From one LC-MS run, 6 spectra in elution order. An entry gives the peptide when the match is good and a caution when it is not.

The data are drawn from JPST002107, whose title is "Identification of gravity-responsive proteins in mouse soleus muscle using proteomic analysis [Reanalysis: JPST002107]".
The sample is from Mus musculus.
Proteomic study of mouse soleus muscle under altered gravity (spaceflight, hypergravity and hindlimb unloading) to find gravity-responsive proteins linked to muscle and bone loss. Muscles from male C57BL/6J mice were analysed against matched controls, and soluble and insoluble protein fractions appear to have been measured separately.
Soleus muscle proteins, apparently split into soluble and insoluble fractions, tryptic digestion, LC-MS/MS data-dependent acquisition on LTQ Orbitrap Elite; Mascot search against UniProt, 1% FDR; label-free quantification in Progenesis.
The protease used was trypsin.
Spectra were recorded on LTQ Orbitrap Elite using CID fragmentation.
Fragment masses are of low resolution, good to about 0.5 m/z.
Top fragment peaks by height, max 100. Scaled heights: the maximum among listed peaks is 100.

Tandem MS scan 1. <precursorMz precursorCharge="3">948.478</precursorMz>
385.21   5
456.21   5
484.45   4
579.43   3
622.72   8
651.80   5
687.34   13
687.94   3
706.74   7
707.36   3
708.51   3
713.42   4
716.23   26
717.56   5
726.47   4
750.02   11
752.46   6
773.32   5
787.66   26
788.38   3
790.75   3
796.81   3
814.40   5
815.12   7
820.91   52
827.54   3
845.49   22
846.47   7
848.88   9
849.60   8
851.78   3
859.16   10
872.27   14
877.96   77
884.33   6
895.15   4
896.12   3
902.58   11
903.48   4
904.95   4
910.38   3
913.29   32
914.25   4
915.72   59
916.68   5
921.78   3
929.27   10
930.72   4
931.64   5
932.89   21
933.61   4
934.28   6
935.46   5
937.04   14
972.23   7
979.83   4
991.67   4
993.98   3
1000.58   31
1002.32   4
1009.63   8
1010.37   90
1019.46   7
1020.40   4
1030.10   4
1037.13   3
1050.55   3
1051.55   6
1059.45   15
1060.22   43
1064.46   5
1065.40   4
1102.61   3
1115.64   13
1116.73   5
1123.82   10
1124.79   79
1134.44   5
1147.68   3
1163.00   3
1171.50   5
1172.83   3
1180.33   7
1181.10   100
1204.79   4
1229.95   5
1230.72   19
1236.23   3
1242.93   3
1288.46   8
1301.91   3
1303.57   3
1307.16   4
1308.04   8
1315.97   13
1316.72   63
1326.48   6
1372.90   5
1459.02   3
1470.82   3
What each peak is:
b4: 385.21
y10(2+) or b16-H2O(3+): 622.72
y11(2+): 687.34
y6: 716.23
b7: 726.47
y18(3+) or b19-H2O(3+): 750.02
y19(3+): 787.66
y7: 845.49
y7 13C: 846.47
y21(3+): 859.16
y22(3+): 877.96
y15(2+): 913.29
y23(3+): 915.72
y16(2+): 1010.37
b9: 1019.46
b9 13C: 1020.40
y17(2+): 1059.45
y18(2+) or b19-H2O(2+): 1123.82
b11: 1204.79
y22(2+): 1315.97
b13: 1470.82
Proposed peptide: VLGDVIEVH(cam)GKHEERQDEHGFISR (prob. 0.40); alternatively VLGDVIEVHGKH(cam)EERQDEHGFISR (prob. 0.20); alternatively VLGDVIEVHGKHE(cam)ERQDEHGFISR (prob. 0.05); alternatively another sequence or form (prob. 0.35)

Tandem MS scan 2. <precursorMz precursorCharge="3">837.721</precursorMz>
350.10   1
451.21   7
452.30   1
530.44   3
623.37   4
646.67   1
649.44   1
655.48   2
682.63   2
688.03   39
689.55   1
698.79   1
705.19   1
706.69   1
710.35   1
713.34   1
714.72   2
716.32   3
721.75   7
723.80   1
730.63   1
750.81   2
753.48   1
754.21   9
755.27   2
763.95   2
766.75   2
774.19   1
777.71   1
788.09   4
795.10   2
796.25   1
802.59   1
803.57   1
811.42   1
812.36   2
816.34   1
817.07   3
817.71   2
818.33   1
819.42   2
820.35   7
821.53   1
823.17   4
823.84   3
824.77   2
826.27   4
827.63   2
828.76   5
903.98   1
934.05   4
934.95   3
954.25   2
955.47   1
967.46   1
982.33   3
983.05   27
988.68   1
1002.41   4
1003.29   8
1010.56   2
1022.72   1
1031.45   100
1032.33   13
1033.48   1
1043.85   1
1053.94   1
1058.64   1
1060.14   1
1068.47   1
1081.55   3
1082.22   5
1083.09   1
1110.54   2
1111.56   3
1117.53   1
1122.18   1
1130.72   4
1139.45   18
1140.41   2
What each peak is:
b4: 451.21
b4 13C: 452.30
y17(3+): 688.03
y15(2+): 934.05
y17(2+): 1031.45
y18(2+): 1081.55
b19(2+) or y19(2+): 1139.45
Proposed peptide: SFDTPPPPMDEK(cam)HNYYTSISK (prob. 0.30); alternatively SFDTPPPPMDEKH(cam)NYYTSISK (prob. 0.20); alternatively another sequence or form (prob. 0.50)

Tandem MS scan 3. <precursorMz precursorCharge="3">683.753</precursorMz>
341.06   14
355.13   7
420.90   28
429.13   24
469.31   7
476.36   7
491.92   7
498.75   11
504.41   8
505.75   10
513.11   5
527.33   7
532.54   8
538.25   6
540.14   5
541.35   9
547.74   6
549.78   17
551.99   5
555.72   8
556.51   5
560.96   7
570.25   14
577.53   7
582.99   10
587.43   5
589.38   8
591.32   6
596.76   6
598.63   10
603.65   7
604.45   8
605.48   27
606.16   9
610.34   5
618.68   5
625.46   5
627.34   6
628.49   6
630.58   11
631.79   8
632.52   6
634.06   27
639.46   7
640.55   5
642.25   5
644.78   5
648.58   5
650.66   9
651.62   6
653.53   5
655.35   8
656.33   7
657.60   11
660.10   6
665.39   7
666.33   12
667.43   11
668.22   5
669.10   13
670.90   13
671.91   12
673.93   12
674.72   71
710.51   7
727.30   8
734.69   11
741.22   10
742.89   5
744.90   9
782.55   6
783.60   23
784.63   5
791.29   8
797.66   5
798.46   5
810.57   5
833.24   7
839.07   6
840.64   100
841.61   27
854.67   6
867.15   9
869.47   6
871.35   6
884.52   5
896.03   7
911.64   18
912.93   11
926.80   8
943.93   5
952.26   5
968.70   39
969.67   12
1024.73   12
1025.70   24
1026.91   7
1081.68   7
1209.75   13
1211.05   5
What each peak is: none made
Proposed peptide: none found

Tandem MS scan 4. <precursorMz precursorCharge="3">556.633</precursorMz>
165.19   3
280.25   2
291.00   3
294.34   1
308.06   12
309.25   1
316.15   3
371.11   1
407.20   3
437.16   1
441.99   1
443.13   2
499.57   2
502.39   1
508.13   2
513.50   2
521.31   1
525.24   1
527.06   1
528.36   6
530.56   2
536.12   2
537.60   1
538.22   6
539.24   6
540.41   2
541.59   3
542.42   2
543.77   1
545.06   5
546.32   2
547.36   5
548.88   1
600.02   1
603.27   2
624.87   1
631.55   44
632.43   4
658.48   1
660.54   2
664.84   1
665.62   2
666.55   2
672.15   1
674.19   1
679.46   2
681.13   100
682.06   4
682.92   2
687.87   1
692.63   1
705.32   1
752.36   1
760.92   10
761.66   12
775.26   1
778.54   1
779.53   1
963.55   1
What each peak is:
b2: 308.06
y9(2+): 603.27
y10(2+) or b10(2+): 631.55
y11(2+): 681.13
y12(2+): 760.92
b12(2+): 761.66
Proposed peptide: FC(cam)VGLQK(cam)IEEIFK (prob. 0.70); alternatively another sequence or form (prob. 0.30)

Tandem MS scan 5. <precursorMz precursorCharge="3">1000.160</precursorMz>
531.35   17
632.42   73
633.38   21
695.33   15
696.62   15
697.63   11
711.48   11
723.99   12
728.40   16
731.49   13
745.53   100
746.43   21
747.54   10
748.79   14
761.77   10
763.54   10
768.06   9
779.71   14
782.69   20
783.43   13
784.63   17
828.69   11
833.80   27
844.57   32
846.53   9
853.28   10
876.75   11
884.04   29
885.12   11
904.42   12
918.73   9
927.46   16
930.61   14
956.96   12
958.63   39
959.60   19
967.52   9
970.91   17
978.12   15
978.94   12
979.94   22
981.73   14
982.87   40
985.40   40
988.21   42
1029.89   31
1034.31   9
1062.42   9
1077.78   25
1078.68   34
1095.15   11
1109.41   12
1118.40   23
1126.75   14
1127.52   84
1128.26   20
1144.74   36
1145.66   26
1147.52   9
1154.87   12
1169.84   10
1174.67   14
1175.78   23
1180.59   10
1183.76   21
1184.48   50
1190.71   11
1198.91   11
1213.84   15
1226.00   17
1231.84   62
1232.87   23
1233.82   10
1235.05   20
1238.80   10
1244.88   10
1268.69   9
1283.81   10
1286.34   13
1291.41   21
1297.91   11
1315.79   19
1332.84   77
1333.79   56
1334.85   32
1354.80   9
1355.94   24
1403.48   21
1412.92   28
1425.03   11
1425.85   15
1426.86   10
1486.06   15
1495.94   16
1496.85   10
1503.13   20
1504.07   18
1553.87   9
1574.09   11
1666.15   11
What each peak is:
y4: 531.35
y5: 632.42
y5 13C: 633.38
y6: 745.53
y6 13C: 746.43
b15(2+): 833.80
y7: 844.57
b16(2+): 884.04
b17-H2O(2+): 918.73
b17(2+): 927.46
y8: 958.63
y8 13C: 959.60
b18(2+): 985.40
b20(2+): 1077.78
b9: 1078.68
y10-H2O: 1126.75
b21(2+): 1127.52
y10: 1144.74
y10 13C: 1145.66
b22-H2O(2+) or y22-H2O(2+): 1174.67
y22(2+) or b22(2+): 1183.76
y11: 1231.84
y11 13C: 1232.87
b24(2+): 1291.41
y12-NH3: 1315.79
y12: 1332.84
y12 13C: 1333.79
b25(2+): 1355.94
b26-H2O(2+): 1403.48
Proposed peptide: IYKLNEDMAC(cam)SVAGITSDANVLTNELR picked at isotope +1 (prob. 0.40); alternatively IYKLN(deam)EDMAC(cam)SVAGITSDANVLTNELR (prob. 0.35); alternatively another sequence or form (prob. 0.25)

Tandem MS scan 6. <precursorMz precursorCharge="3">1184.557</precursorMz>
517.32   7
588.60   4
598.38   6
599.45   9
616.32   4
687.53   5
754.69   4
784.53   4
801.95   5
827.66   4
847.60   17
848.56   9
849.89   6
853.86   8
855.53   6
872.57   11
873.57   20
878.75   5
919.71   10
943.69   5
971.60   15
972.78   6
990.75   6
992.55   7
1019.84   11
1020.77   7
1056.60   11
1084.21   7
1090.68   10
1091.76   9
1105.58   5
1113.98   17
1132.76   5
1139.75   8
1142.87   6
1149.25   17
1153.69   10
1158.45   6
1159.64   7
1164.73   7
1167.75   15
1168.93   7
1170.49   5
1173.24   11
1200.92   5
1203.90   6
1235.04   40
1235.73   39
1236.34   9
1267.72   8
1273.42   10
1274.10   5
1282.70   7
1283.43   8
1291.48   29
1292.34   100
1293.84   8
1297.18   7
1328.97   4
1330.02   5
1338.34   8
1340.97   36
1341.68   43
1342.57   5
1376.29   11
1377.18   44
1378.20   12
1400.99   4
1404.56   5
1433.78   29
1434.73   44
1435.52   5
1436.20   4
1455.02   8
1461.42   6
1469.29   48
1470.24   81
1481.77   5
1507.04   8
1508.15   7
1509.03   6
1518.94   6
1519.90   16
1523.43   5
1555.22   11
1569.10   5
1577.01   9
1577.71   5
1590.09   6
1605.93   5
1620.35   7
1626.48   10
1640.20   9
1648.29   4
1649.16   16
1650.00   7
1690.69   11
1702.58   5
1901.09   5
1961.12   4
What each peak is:
b5: 517.32
b6-H2O: 598.38
b6: 616.32
b7: 687.53
b8-NH3: 784.53
y7: 847.60
y7 13C: 848.56
b9: 872.57
b10: 971.60
b10 13C: 972.78
y9: 1019.84
y9 13C: 1020.77
a11: 1056.60
y21-H2O(2+): 1139.75
b23(2+): 1167.75
y23(2+): 1235.04
y24(2+): 1291.48
y25(2+): 1340.97
y26(2+): 1376.29
b28(2+): 1434.73
b32(2+): 1640.20
Proposed peptide: (cam)-AEGSDVANAVLDGADC(cam)IMLSGETAKGDYPLEAVR (prob. 0.25); alternatively AEGSD(cam)VANAVLDGADC(cam)IMLSGETAKGDYPLEAVR (prob. 0.10); alternatively AE(cam)GSDVANAVLDGADC(cam)IMLSGETAKGDYPLEAVR (prob. 0.05); alternatively another sequence or form (prob. 0.60)